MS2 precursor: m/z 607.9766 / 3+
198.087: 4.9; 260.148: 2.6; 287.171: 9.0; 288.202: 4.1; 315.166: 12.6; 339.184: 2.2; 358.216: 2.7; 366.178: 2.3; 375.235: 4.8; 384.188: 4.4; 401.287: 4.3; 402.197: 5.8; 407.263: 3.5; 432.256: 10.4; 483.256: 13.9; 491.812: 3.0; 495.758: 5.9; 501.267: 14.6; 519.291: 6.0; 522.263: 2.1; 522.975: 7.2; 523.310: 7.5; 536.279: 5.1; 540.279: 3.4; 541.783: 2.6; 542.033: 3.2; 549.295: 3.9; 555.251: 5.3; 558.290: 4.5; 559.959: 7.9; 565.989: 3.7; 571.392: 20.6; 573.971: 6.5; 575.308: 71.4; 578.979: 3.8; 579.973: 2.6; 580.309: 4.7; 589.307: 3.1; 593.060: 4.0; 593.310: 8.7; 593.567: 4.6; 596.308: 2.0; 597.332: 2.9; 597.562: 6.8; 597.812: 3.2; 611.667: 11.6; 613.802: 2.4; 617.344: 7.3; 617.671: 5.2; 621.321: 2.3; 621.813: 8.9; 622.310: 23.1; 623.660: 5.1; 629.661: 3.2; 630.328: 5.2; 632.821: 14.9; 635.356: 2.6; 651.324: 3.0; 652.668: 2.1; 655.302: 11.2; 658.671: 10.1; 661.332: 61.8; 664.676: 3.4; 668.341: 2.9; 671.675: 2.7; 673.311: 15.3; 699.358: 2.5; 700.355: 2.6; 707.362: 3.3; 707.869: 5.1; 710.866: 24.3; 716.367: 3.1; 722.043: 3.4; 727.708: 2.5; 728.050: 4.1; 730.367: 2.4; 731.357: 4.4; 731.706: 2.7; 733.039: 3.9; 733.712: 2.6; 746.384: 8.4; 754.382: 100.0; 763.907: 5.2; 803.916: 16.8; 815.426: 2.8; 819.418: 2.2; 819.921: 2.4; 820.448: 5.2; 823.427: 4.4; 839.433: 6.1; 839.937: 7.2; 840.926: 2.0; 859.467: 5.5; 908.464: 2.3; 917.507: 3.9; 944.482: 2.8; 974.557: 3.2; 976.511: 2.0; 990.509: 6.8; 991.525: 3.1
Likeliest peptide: GSAVSVGN[Deamidated]PHFVFFVEK (90%)
Theoretical neutral mass: 1820.9097 Da
Error: -1.0 ppm
Backbone bonds with an ion: 7 of 16
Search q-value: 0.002
Measured neutral mass: 1820.908 Da
Stretches of unproven order: G1-S2, P9-K17
Ion assignments: 575.308 y9++ | 632.821 y10++ | 661.332 y11++ | 710.866 y12++ | 754.382 y13++ | 803.916 y14++ | 536.279 y14+++ | 839.433 y15++ | 559.959 y15+++ | 315.166 b4 | 402.197 b5 | 501.267 b6 | 558.290 b7 | 673.311 b8 | 198.087 b3-H2O | 384.188 b5-H2O | 483.256 b6-H2O | 540.279 b7-H2O | 655.302 b8-H2O | 287.171 a4 | 839.937 y15++ M+1

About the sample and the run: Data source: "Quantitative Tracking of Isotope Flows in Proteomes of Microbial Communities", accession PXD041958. Chemoautotrophic acid mine drainage biofilms grown in laboratory bioreactors with (15NH4)2SO4 as nitrogen source; whole-cell protein extract digested and analysed by LC-MS/MS on an LTQ Orbitrap Velos with Orbitrap MS2. Sample conditions: organism: acid mine drainage microbial community; material: biofilm; time: time point 0; setting: laboratory bioreactor, 40 °C, aerobic. Digestion: trypsin. Note that the data were acquired on LTQ Orbitrap Velos with CID fragmentation.